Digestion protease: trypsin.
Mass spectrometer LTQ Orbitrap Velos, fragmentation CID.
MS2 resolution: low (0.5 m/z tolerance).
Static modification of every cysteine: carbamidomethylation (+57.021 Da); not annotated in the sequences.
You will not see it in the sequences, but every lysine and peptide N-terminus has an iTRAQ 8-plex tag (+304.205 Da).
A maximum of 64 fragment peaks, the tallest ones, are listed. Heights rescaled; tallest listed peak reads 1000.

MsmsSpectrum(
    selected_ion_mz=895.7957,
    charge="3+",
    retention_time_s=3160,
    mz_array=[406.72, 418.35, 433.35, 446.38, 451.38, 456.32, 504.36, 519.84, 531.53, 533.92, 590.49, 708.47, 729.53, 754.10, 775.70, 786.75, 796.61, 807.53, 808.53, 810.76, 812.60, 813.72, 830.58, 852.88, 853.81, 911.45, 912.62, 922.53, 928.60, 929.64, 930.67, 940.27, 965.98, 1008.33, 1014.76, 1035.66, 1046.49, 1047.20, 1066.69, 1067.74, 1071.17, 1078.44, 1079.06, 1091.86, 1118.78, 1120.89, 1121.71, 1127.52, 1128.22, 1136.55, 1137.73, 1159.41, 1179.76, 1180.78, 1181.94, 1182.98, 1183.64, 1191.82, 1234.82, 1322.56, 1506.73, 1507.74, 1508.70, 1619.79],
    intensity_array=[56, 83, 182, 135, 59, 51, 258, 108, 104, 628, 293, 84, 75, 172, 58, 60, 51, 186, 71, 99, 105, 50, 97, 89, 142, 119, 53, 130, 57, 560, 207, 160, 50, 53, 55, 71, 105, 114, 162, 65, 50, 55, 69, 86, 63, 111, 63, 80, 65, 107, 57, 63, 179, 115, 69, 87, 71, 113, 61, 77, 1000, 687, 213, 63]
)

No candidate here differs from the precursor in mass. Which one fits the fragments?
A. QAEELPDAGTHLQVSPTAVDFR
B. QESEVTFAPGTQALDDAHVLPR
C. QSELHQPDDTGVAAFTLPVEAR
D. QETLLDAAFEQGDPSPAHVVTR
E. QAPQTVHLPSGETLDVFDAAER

E
The matched b and y ions number 7 for A, 6 for B, 3 for C, 3 for D and 27 for E.

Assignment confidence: 0.99
Labelled peaks: b1 at 433.35 | y4 at 446.38 | b2 at 504.36 | b7++ at 533.92 | b8++ at 590.49 | y6 at 708.47 | b4 at 729.53 | y14++ at 754.10 | b12++ at 775.70 | y7 at 807.53 | y7 iso1 at 808.53 | y15++ at 810.76 | b5-H2O at 812.60 | b5-H2O iso1 at 813.72 | b5 at 830.58 | y8 at 922.53 | y17++ at 928.60 | b6 at 929.64 | b6 iso1 at 930.67 | b15++ at 940.27 | y9 at 1035.66 | b7 at 1066.69 | b7 iso1 at 1067.74 | y20++ at 1091.86 | b18++ at 1120.89 | y10 at 1136.55 | y10 iso1 at 1137.73 | b8 at 1179.76 | b8 iso1 at 1180.78 | b20-H2O++ at 1182.98 | b20++ at 1191.82 | y12 at 1322.56 | y14 at 1506.73 | y14 iso1 at 1507.74 | y15 at 1619.79